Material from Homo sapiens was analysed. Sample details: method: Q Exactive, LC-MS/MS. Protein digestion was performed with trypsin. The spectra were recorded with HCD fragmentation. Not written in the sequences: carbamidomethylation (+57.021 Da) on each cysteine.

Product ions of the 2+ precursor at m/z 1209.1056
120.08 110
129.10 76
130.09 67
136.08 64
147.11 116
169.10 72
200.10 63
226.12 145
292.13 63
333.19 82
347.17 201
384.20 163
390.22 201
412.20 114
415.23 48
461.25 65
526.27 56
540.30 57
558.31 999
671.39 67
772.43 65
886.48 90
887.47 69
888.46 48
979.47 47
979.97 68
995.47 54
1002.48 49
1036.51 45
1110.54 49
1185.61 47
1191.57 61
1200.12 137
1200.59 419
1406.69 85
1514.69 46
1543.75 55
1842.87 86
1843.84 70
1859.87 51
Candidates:
* QAFITAQNHGYALDN[+0.9840]TLPAGWK 95%
Formula: C110H161N29O33
Order taken from the database: Q1-A2, T5-N8, G10-L13
Labelled peaks:
120.08 110 imm F
129.10 76 y1-H2O
130.09 67 y1-NH3
136.08 64 imm Y
147.11 116 y1
169.10 72 internal PA
200.10 63 b2
226.12 145 internal PAG
292.13 63 internal GYA
333.19 82 y2
347.17 201 b3
384.20 163 unknown
390.22 201 y3
412.20 114 internal PAGW
415.23 48 unknown
461.25 65 y4
526.27 56 unknown
540.30 57 unknown
558.31 999 y5
671.39 67 y6
772.43 65 y7
886.48 90 unknown
887.47 69 y8
888.46 48 unknown
979.47 47 y18^2
979.97 68 y18^2 isotope
995.47 54 unknown
1002.48 49 y9
1036.51 45 unknown
1110.54 49 unknown
1185.61 47 unknown
1191.57 61 unknown
1200.12 137 p-H2O^2
1200.59 419 p-NH3^2
1406.69 85 y13
1514.69 46 unknown
1543.75 55 y14
1842.87 86 b17-NH3
1843.84 70 unknown
1859.87 51 b17